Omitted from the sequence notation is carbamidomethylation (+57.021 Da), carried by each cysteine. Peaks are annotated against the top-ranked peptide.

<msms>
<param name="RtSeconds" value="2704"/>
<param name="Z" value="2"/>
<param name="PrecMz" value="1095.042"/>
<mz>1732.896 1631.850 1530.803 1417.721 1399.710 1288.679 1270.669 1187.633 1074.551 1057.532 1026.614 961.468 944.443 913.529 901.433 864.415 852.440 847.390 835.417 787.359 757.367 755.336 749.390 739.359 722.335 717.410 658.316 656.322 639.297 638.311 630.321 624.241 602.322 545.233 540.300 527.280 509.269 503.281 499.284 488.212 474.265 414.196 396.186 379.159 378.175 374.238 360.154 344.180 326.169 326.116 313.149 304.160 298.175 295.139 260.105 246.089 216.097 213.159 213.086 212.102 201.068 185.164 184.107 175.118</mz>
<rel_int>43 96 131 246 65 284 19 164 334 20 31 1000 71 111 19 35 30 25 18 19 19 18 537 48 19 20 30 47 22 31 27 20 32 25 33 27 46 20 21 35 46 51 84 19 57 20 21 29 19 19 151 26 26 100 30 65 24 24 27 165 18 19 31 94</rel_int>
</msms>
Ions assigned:
m/z 175.118: y1
m/z 304.160: y2
m/z 474.265: y4
m/z 602.322: y5
m/z 749.390: y6
m/z 864.415: y7
m/z 961.468: y8
m/z 1074.551: y9
m/z 1187.633: y10
m/z 1288.679: y11
m/z 1417.721: y12
m/z 1530.803: y13
m/z 1631.850: y14
m/z 1732.896: y15
m/z 246.089: b2
m/z 847.390: y7-17
m/z 944.443: y8-17
m/z 1057.532: y9-17
m/z 1270.669: y11-18
m/z 1399.710: y12-18
m/z 326.116: b3-17
m/z 755.336: b7-17
m/z 184.107: int(NP-28)
m/z 212.102: int(NP)
m/z 213.086: int(PD)
m/z 216.097: int(NT)
m/z 295.139: int(PNT-18)
m/z 313.149: int(PNT)
m/z 326.169: int(IPD)
m/z 344.180: int(TLE)
m/z 360.154: int(PDF)
m/z 414.196: int(PNTT)
m/z 488.212: int(PDFQ)
m/z 527.280: int(PNTTL)
m/z 545.233: int(PDFQG)
m/z 656.322: int(PNTTLE)
m/z 658.316: int(PDFQGI)
Possible identities:
1) MNPNTTLETLIPDFQGIER - 99%
Monoisotopic mass: 2188.0834 Da; Explained intensity: 83%; Cleavages seen: 15 of 18
Probable co-eluting peptide: LVMQYATENIIPVTLELGGK/2 at m/z 1095.09, with b2 213.159, y4 374.238, y5 503.281, y7 717.410, y9 913.529, y10 1026.614

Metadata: Sample from Flavobacterium johnsoniae UW101. Sample details: strain: UW101; material: soluble fraction; extract: SDS-PAGE gel bands, trypsin digest. The digesting enzyme was trypsin. Spectra from Orbitrap Fusion Lumos.